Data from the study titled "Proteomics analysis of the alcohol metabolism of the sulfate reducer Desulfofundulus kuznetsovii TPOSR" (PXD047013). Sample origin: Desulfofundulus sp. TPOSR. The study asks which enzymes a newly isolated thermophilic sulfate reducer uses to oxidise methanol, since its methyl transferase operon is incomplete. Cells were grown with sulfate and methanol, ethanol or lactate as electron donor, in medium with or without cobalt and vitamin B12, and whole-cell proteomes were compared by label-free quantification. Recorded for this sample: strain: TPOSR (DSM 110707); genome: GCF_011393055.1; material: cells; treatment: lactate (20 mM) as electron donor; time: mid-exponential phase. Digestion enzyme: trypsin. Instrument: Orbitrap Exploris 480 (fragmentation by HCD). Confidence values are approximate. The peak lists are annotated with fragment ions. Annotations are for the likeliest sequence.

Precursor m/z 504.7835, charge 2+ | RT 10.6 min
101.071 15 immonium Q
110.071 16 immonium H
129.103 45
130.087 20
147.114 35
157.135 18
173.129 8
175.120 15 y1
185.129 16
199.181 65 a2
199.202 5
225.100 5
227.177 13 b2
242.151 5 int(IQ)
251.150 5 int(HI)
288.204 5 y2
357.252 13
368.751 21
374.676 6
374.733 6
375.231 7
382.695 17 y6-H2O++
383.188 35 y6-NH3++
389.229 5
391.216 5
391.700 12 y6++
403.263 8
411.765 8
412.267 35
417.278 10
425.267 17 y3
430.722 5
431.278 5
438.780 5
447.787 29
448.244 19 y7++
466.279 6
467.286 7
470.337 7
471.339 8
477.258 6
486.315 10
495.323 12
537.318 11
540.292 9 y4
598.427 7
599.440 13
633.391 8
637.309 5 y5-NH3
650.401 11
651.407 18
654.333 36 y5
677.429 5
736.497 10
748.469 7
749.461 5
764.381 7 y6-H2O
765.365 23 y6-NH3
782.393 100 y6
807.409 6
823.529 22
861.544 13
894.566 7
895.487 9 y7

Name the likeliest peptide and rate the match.
LIQNDHIR [confident]
Likely co-fragmented peptide: LASHKLPIK, charge 2, m/z 503.83; its peaks: y1 at 147.11 | b2 at 185.13 | y3 at 357.25 | y4 at 470.34 | b5 at 537.32 | b6 at 650.40